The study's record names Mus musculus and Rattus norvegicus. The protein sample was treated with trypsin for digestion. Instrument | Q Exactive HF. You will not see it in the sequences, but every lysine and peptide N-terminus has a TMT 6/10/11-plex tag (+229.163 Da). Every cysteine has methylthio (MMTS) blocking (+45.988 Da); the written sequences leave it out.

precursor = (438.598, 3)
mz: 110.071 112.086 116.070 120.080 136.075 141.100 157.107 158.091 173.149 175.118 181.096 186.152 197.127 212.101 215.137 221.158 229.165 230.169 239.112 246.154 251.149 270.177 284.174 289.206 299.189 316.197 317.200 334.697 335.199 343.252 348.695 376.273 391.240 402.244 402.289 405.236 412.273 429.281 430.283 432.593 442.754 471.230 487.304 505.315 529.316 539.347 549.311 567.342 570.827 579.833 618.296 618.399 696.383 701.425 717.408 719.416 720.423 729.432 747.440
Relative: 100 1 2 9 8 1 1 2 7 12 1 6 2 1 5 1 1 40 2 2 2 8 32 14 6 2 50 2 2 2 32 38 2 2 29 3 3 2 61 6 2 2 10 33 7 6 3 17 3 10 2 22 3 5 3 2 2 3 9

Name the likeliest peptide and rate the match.
SIHELEK, 0.98

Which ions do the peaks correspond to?
110.071 = immonium H, 230.169 = whole tag, 251.149 = int IH, 284.174 = b3++, 289.206 = a1, 317.200 = b1, 348.695 = b4++, 376.273 = y1, 402.289 = a2, 405.236 = b5++, 412.273 = b2-H2O, 430.283 = b2, 432.593 = prec-H2O+++, 442.754 = y5++, 487.304 = y2-H2O, 505.315 = y2, 539.347 = a3, 567.342 = b3, 618.399 = y3, 696.383 = b4, 729.432 = y4-H2O, 747.440 = y4

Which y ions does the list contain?
y1, y2, y3, y4 and y5.